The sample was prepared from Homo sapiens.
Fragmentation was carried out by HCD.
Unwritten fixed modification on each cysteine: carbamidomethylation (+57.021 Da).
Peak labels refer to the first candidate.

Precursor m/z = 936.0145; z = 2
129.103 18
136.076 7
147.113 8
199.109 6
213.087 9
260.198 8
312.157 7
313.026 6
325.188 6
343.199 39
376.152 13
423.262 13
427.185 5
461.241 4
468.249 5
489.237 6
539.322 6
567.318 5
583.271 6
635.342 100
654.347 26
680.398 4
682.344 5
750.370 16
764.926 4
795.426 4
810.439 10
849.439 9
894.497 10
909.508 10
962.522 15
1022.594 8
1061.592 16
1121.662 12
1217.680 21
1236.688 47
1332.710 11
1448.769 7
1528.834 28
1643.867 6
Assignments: y1 +K 147.113; y2 +L 260.198; y3 +Y 423.262; y5 +PD 635.342; y6 +D 750.370; y7 +V 849.439; y8 +L 962.522; y9 +V 1061.592; y11 +GV 1217.680; y12 +D 1332.710; y14 +PV 1528.834; y14 2+ 764.926; y15 +D 1643.867; b3 +KVD 343.199; b5 +PV 539.322; b6 +D 654.347; b8 +GV 810.439; b9 +V 909.508; b10 +L 1022.594; b11 +V 1121.662; b12 +D 1236.688; b14 +PD 1448.769; y1-H2O 129.103; b3-H2O 325.188; int DP 213.087; int VDP 312.157; int PDY 376.152; int DPVD 427.185; int PVDGV 468.249; int PDYL 489.237; int PVDGVV 567.318; immonium Y 136.076
Proposed peptide: KVDPVDGVVLVDPDYLK
Confidence: 0.99
Alternative assignments: none in contention
Monoisotopic mass: 1870.0088 Da
Mass error: +3.0 ppm
Share of listed intensity explained: 92%
Bonds covered: 12 of 16
From protein: Beta-arrestin-2 (ARRB2, P32121)
Neutral mass: 1870.014 Da
Residues whose order the peaks leave open: K1-V2, P4-V5, G7-V8, P13-D14